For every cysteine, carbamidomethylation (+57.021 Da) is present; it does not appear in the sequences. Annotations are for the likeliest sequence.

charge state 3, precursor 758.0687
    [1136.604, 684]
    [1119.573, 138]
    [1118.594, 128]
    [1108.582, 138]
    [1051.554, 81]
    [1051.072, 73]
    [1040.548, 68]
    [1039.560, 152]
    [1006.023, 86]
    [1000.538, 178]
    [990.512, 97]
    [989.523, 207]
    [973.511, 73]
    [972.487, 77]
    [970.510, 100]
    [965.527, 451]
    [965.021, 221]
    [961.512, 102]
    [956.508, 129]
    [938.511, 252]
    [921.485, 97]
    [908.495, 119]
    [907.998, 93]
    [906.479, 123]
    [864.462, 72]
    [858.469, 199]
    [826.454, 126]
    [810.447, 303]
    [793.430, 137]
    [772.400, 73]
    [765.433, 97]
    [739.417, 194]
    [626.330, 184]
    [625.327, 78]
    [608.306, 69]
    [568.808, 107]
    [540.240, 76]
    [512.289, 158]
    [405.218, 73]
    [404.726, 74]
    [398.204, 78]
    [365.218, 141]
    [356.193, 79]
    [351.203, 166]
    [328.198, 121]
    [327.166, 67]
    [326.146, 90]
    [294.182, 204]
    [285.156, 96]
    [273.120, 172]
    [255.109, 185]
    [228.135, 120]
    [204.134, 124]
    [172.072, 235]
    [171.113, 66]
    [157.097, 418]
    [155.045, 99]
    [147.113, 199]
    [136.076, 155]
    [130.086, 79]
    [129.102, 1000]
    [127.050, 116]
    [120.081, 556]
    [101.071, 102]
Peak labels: 147.11 y1, 294.18 y2, 365.22 y3, 512.29 y4, 626.33 y5, 739.42 y6, 810.45 y7, 938.51 y8, 1039.56 y9, 568.81 y10++, 858.47 y14++, 908.00 y15++, 965.02 y16++, 1000.54 y17++, 1051.07 y18++, 172.07 b2, 273.12 b3, 826.45 b8, 989.52 b9, 129.10 y1-H2O, 130.09 y1-NH3, 793.43 y7-NH3, 921.49 y8-NH3, 956.51 y16-NH3++, 155.05 b2-NH3, 255.11 b3-H2O, 326.15 b4-H2O, 540.24 b6-NH3, 404.73 b8-H2O++, 405.22 b8-NH3++, 972.49 b9-NH3, 1119.57 b10-NH3, 1136.60 precursor++, 228.14 internal LN, 285.16 internal ANV, 327.17 internal PTQ, 398.20 internal PTQA, 625.33 internal PTQALN, 101.07 immonium Q, 120.08 immonium F, 136.08 immonium Y, 908.50 y15++ isotope, 965.53 y16++ isotope
Likeliest peptide: GNTANVLRYFPTQALNFAFK 50%; or GNTANVIRYFPTQALNFAFK 50%
I/L variants: identical fragment masses.
Observed mass: 2271.184 Da

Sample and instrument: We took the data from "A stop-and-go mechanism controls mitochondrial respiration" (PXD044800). The material is from Saccharomyces cerevisiae. Sample details: material: mitochondria. The peptides result from digestion with trypsin. Mass spectrometer used: Orbitrap Exploris 480.